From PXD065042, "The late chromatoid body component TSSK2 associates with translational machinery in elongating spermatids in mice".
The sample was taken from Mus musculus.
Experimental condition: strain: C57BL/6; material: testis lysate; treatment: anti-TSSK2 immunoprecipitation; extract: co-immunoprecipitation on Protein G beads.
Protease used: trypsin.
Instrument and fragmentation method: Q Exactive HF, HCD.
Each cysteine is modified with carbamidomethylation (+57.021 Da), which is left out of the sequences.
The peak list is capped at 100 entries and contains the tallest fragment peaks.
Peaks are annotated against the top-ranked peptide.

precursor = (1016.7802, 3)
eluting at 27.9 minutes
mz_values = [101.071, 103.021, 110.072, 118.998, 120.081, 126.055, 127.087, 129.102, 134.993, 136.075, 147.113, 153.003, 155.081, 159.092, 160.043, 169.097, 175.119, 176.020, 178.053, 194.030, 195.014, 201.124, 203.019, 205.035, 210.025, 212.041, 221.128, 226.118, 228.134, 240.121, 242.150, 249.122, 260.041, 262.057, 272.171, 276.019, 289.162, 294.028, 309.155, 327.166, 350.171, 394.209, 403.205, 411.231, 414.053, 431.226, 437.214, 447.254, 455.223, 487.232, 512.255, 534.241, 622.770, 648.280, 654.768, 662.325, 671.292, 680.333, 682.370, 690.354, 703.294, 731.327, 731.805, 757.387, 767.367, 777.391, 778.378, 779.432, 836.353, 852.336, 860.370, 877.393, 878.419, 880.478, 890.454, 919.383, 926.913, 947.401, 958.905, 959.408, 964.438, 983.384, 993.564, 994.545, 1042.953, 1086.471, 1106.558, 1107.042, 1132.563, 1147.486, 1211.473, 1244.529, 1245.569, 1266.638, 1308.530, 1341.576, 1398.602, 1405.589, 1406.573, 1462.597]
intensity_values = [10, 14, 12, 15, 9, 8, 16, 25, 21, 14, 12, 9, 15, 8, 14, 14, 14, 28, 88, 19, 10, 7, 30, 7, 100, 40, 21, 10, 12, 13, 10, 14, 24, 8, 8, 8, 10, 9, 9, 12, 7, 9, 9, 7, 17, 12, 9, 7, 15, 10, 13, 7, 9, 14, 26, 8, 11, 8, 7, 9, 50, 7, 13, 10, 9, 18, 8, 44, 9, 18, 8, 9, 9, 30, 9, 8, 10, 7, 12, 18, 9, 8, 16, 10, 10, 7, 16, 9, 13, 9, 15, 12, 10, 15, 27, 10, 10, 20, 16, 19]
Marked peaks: 101.071 is a2, 120.081 is imm. F, 175.119 is y1, 226.118 is int. PAG, 242.150 is b3, 289.162 is y2, 327.166 is int. PAGT, 394.209 is int. PAPAG, 403.205 is y3, 455.223 is int. PAGTQ, 487.232 is b5, 534.241 is y4, 622.770 is y11-64^2+, 648.280 is y5, 654.768 is y11^2+, 671.292 is y12-64^2+, 703.294 is y12^2+, 731.327 is y6-64, 731.805 is y13^2+, 852.336 is y7, 860.370 is b9-17, 877.393 is b9, 919.383 is y8-64, 926.913 is y18-64^2+, 947.401 is b10-17, 958.905 is y18^2+, 959.408 is y18^2+ 13C, 983.384 is y8, 1042.953 is y20^2+, 1086.471 is y21^2+, 1211.473 is y10, 1244.529 is y24-17^2+, 1308.530 is y11, 1341.576 is y12-64, 1398.602 is y13-64, 1405.589 is y12, 1462.597 is y13
Match: GAINMGDAFSPAPAGTQGPPPMMGM[Oxidation]NMNNR
Confidence in the match: 0.65
Close rivals: GAINMGDAFSPAPAGTQGPPPMM[Oxidation]GMNMNNR (prob. 0.30)
The peaks do not settle the modification site.
Source protein: Paraspeckle component 1 (Pspc1, Q8R326)
Position in protein: 400-429
Species: Mus musculus
Measured neutral mass: 3047.319 Da